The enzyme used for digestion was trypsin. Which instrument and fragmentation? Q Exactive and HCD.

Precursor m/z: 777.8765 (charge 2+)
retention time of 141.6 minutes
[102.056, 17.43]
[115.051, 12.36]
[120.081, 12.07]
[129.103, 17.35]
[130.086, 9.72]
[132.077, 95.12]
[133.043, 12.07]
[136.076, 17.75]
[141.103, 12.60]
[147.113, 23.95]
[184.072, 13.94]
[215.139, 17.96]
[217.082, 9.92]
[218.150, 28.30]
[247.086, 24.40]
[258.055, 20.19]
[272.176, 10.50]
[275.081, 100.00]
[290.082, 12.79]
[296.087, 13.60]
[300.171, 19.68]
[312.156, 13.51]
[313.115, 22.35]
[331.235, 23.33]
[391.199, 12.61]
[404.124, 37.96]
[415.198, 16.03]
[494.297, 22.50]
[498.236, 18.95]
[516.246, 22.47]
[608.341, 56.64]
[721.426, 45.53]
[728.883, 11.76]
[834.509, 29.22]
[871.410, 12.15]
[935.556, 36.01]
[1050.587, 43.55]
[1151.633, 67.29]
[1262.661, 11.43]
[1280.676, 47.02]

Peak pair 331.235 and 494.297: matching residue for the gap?
Between the peaks lies a gap of 163.062, matching tyrosine (Y), for which the residue mass is 163.063.

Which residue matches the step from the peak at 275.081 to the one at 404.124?
The distance between the peaks is 129.043, which fits the residue mass of glutamate (E), 129.043.

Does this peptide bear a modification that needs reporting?
Yes, report carbamidomethylation on C2.

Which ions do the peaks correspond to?
102.06	imm. E
129.10	y1-18
130.09	y1-17
133.04	imm. C(cam)
136.08	imm. Y
147.11	y1
215.14	int(TL)
217.08	int(TD)
218.15	y2
247.09	a2
258.06	b2-17
275.08	b2
290.08	int(C(+57.02)E)
331.24	y3
391.20	int(INY)
404.12	b3
494.30	y4
608.34	y5
721.43	y6
834.51	y7
935.56	y8
1050.59	y9
1151.63	y10
1262.66	y11-18
1280.68	y11

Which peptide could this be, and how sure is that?
NC(+57.02)ETDTLINYLAK
ID confidence: 99%
Other contenders: none in contention

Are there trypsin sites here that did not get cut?
It has none.

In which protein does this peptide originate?
SEC24 homolog C, COPII coat complex component (SEC24C, A0A3Q2UGR5, Gallus gallus), residues 889 to 901.

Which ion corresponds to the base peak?
Identity of m/z 275.081: b2 - the first 2 residues (NC), charge 1+.